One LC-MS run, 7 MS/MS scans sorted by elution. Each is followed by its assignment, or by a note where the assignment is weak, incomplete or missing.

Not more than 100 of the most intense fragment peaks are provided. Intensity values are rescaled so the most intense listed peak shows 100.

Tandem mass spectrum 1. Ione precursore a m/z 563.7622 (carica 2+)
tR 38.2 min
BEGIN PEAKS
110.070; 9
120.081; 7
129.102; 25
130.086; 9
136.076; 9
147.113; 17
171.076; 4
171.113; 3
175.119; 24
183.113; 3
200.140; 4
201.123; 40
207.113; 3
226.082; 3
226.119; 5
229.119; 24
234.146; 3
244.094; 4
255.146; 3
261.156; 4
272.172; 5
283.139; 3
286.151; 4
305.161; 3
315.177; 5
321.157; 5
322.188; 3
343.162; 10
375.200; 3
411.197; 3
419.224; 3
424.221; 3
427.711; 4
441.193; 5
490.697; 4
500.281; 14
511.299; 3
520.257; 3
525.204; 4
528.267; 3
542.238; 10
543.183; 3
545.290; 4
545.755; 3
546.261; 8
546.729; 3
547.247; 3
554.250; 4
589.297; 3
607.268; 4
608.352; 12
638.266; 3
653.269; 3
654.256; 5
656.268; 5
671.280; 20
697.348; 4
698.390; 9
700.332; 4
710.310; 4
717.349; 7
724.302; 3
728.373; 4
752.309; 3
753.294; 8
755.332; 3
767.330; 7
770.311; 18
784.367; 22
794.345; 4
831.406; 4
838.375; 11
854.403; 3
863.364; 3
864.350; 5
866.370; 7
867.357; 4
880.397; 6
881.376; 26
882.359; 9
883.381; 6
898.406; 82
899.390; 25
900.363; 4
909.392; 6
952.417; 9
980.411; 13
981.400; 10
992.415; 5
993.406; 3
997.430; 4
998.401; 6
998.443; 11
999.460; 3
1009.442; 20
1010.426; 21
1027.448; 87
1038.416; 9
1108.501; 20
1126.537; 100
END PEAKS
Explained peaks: 147.11 y1 | 261.16 y2 | 520.26 y4 | 671.28 y5 | 784.37 y6 | 898.41 y7 | 1027.45 y8 | 229.12 b2 | 343.16 b3 | 607.27 b5 | 866.37 b7 | 980.41 b8 | 129.10 y1-H2O | 130.09 y1-NH3 | 653.27 y5-H2O | 654.26 y5-NH3 | 767.33 y6-NH3 | 880.40 y7-H2O | 881.38 y7-NH3 | 441.19 y7-NH3^2 | 1009.44 y8-H2O | 1010.43 y8-NH3 | 201.12 a2 | 838.38 a7 | 952.42 a8 | 226.08 internal EN-H2O | 244.09 internal EN
Peptide call: VENLEMQNK and a sodium ion in place of a proton (+21.982 Da), position not fixed by the fragments
Estimated probability: 90%
Lower-ranked matches: nothing close

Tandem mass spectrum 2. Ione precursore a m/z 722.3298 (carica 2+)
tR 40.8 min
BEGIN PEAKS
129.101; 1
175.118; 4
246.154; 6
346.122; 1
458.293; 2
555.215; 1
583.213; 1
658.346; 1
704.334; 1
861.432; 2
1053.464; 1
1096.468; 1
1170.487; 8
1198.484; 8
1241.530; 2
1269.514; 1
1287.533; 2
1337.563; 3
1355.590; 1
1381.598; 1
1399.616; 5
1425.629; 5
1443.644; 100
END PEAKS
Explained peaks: 175.12 y1 | 246.15 y2 | 861.43 y8 | 583.21 b5 | 1198.48 b11 | 1355.59 y12-NH3 | 555.22 a5 | 1443.64 p
Peptide call: AMQTEGTSIQEAR with a sodium ion in place of a proton (+21.982 Da); the site is not settled
Estimated probability: 40%
Lower-ranked matches: something unlisted, 60%

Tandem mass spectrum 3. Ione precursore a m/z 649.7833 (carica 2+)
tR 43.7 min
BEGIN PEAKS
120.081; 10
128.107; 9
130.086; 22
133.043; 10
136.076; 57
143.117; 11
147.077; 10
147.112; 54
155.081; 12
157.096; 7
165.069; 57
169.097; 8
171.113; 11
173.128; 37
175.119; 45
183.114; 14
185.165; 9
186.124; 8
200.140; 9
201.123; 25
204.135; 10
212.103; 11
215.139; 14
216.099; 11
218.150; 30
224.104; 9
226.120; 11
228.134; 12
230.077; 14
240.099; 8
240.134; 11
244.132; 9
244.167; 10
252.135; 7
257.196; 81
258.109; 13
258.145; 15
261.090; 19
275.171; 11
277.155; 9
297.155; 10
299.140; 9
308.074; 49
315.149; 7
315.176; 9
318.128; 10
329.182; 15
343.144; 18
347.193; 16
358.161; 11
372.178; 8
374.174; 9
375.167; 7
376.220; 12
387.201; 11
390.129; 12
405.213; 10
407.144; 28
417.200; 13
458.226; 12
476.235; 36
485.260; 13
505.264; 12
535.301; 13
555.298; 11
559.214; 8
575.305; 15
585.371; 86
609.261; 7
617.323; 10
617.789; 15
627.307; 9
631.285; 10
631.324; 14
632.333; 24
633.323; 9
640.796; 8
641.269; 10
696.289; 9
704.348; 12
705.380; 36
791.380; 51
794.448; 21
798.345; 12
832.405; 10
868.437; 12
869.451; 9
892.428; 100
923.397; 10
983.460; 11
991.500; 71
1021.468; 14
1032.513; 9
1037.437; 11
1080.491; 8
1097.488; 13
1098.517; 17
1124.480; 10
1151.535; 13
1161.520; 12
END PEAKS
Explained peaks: 147.11 y1 | 218.15 y2 | 347.19 y3 | 476.24 y4 | 575.31 y5 | 704.35 y6 | 791.38 y7 | 892.43 y8 | 991.50 y9 | 1151.54 y10 | 308.07 b2 | 407.14 b3 | 130.09 y1-NH3 | 200.14 y2-H2O | 201.12 y2-NH3 | 329.18 y3-H2O | 458.23 y4-H2O | 343.14 b3-CH4SO | 617.79 p-CH4SO^2 | 641.27 p-NH3^2 | 318.13 internal TSE | 358.16 internal EVE | 417.20 internal VTSE | 133.04 immonium C(cam)
Peptide call: M(+15.99)C(+57.02)VTSEVEEAK
Estimated probability: 75%
Lower-ranked matches: something unlisted, 25%

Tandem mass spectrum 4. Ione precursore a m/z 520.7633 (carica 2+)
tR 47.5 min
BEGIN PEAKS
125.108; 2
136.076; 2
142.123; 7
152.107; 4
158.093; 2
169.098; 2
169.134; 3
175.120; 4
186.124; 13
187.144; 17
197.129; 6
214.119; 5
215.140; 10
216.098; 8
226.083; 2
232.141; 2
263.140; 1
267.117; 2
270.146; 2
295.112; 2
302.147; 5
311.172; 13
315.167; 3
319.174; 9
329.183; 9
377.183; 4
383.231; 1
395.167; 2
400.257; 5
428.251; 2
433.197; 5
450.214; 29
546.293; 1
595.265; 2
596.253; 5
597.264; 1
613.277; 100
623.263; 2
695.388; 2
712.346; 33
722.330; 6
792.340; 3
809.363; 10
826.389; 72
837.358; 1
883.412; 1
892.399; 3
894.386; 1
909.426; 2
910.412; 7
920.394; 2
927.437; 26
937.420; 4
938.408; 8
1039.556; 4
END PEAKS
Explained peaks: 175.12 y1 | 232.14 y2 | 319.17 y3 | 450.21 y4 | 613.28 y5 | 712.35 y6 | 826.39 y7 | 927.44 y8 | 215.14 b2 | 329.18 b3 | 428.25 b4 | 158.09 y1-NH3 | 302.15 y3-NH3 | 595.27 y5-H2O | 596.25 y5-NH3 | 809.36 y7-NH3 | 909.43 y8-H2O | 910.41 y8-NH3 | 197.13 b2-H2O | 311.17 b3-H2O | 187.14 a2 | 400.26 a4 | 186.12 internal NV-CO | 214.12 internal NV | 216.10 internal TN | 263.14 internal VY | 267.12 internal YM-CO | 295.11 internal YM | 315.17 internal TNV | 377.18 internal NVY | 136.08 immonium Y
Peptide call: LTNVYMSGR
Estimated probability: 75%
Lower-ranked matches: something unlisted, 25%

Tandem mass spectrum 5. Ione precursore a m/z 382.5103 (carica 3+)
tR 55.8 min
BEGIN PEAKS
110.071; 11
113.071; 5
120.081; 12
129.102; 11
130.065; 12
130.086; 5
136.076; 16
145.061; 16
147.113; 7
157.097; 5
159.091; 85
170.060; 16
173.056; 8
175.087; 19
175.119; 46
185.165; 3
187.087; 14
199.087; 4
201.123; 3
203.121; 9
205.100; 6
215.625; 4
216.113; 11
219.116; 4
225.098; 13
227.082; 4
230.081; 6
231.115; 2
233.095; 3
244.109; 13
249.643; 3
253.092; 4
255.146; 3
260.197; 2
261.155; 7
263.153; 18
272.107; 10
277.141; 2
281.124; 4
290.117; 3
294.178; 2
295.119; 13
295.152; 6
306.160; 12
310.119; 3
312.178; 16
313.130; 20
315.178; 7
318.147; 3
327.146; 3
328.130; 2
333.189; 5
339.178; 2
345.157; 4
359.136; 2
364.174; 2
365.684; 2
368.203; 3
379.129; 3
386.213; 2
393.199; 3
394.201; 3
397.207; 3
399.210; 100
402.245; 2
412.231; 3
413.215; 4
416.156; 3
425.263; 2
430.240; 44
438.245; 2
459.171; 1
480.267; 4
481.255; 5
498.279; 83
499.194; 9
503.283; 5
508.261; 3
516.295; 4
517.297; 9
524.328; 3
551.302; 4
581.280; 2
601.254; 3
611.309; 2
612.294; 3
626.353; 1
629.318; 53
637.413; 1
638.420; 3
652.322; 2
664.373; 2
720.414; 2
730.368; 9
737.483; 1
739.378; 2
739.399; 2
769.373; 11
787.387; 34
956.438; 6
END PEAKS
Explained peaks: 175.12 y1 | 312.18 y2 | 399.21 y3 | 498.28 y4 | 249.64 y4^2 | 629.32 y5 | 730.37 y6 | 365.68 y6^2 | 787.39 y7 | 394.20 y7^2 | 173.06 b2 | 359.14 b3 | 416.16 b4 | 295.15 y2-NH3 | 480.27 y4-H2O | 481.26 y4-NH3 | 611.31 y5-H2O | 612.29 y5-NH3 | 306.16 y5-H2O^2 | 769.37 y7-H2O | 956.44 y8-NH3 | 499.19 b5-H2O | 145.06 a2 | 203.12 internal MV-CO | 205.10 internal TM-CO | 216.11 internal GW-CO | 225.10 internal SH | 231.12 internal MV | 233.10 internal TM | 244.11 internal GW | 272.11 internal GTM-H2O | 290.12 internal GTM | 318.15 internal MVS | 327.15 internal WGT-H2O | 345.16 internal WGT | 110.07 immonium H | 159.09 immonium W
Peptide call: N(+0.98)GWGTMVSHR
Estimated probability: 95%
Lower-ranked matches: nothing close
Elemental formula: C48H72N16O15S; Calculated mass: 1144.5084 Da; Precursor error: +0.6 ppm

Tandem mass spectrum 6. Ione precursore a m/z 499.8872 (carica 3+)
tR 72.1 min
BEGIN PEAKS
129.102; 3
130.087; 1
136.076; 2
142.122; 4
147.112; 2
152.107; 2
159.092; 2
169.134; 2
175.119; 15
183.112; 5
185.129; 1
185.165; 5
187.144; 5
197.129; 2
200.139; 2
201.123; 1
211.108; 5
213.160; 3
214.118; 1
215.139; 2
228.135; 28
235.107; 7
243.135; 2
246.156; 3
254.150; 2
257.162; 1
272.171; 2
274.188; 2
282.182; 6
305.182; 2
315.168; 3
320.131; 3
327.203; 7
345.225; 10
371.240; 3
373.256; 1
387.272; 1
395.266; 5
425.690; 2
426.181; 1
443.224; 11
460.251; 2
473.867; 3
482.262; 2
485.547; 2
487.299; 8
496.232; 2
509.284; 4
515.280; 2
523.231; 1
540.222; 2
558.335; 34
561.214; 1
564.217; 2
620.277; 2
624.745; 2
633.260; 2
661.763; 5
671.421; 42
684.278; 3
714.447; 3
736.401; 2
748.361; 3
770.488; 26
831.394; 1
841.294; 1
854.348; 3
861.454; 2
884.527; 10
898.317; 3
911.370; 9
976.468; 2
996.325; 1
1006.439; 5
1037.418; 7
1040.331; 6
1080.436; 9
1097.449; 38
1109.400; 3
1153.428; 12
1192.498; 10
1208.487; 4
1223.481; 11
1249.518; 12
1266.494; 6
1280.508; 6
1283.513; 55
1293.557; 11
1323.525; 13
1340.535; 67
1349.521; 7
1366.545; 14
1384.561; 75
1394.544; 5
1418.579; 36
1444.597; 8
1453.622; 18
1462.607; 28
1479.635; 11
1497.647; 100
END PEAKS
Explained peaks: none
Peptide call: no peptide assigned

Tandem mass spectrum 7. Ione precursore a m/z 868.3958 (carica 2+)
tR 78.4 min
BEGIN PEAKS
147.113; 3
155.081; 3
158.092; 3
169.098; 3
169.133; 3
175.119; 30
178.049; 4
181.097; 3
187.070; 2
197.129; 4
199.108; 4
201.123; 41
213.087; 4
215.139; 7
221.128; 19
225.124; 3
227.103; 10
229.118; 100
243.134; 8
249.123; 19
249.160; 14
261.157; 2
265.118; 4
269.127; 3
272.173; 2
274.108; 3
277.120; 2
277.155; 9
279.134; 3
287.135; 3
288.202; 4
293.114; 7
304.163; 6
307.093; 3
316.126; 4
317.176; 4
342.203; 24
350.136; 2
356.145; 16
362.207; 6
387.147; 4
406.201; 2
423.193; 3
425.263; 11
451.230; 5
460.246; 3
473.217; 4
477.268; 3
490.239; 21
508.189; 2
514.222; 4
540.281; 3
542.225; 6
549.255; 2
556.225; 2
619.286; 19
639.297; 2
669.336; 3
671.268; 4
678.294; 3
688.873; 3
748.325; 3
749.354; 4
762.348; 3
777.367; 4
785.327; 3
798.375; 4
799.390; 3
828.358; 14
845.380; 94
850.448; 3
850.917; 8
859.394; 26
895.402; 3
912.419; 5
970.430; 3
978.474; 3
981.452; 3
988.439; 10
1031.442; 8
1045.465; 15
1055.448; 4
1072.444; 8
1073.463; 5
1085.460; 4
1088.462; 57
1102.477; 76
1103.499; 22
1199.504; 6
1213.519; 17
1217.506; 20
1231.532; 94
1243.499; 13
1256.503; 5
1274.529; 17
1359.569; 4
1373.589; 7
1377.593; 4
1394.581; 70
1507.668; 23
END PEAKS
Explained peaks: 175.12 y1 | 304.16 y2 | 490.24 y3 | 619.29 y4 | 748.33 y5 | 845.38 y6 | 988.44 y7 | 1045.47 y8 | 1102.48 y9 | 1231.53 y10 | 1394.58 y11 | 1507.67 y12 | 229.12 b2 | 342.20 b3 | 158.09 y1-NH3 | 287.14 y2-NH3 | 473.22 y3-NH3 | 828.36 y6-NH3 | 970.43 y7-H2O | 514.22 y8-H2O^2 | 1085.46 y9-NH3 | 1213.52 y10-H2O | 201.12 a2 | 859.39 p-H2O^2 | 187.07 internal EG | 199.11 internal PE-CO | 215.14 internal EL-CO | 225.12 internal EL-H2O | 227.10 internal PE | 243.13 internal EL | 249.16 internal LY-CO | 265.12 internal YE-CO | 277.16 internal LY | 293.11 internal YE | 350.14 internal YEG | 356.15 internal PEE | 542.23 internal PEEW | 671.27 internal PEEWE
Peptide call: VELYEGGE(+14.02)PEEWER
Estimated probability: 90%
Lower-ranked matches: nothing close
Elemental formula: C77H110N18O28; Calculated mass: 1734.7737 Da; Precursor error: +1.9 ppm

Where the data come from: Conditions of this sample: organism: Cuerna striata; material: spermatostyles (pooled from several males); extract: SDS-PAGE gel slice, in-gel tryptic digest; fraction: gel slice 2. The digest was prepared with trypsin. Analysis was carried out on Orbitrap Fusion Lumos.